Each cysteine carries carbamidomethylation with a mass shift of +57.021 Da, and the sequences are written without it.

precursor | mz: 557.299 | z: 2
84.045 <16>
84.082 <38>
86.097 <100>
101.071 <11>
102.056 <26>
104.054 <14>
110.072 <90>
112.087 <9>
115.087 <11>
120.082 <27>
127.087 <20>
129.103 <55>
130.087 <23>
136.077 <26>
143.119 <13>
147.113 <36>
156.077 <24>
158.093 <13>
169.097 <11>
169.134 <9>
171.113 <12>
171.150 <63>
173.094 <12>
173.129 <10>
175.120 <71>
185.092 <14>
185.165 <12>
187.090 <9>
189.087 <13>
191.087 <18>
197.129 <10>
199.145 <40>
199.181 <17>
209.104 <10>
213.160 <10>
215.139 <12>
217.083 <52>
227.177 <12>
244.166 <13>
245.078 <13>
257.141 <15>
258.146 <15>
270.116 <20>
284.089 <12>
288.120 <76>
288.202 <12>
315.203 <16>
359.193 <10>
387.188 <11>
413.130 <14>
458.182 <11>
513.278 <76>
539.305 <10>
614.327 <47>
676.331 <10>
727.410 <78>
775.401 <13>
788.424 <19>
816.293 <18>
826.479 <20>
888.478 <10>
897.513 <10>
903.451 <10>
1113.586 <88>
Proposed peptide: TDAVLTPGSPR (99%)
Modified residues: none
Cleavages seen: 6 of 10
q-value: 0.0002
Source protein: Phosphomannomutase (SRIMR7_14780, A0ABY3Z1I0)
Precursor neutral mass: 1112.583 Da
Residues the ladder does not order: T1-D2, P7-P10
Fragment assignments:
immonium L/I 86.10
immonium R-NH3 112.09
y1-NH3+ 158.09
y1+ 175.12
a2+ 189.09
b2+ 217.08
y5++ 257.14
b3+ 288.12
a4+ 359.19
b4+ 387.19
y5+ 513.28
y6+ 614.33
y7+ 727.41
y8+ 826.48
y9+ 897.51
prec+ 1113.59

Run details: Species: Streptomyces rimosus subsp. rimosus. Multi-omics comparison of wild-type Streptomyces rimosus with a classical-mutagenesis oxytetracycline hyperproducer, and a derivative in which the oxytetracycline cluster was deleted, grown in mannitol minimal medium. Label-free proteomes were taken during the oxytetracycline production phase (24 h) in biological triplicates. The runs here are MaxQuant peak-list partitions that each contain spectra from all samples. The sample: material: cells. Proteolysis was carried out with trypsin. The data come from Q Exactive HF. Where isotope peaks gave a fragment's charge, it was converted to its singly charged m/z.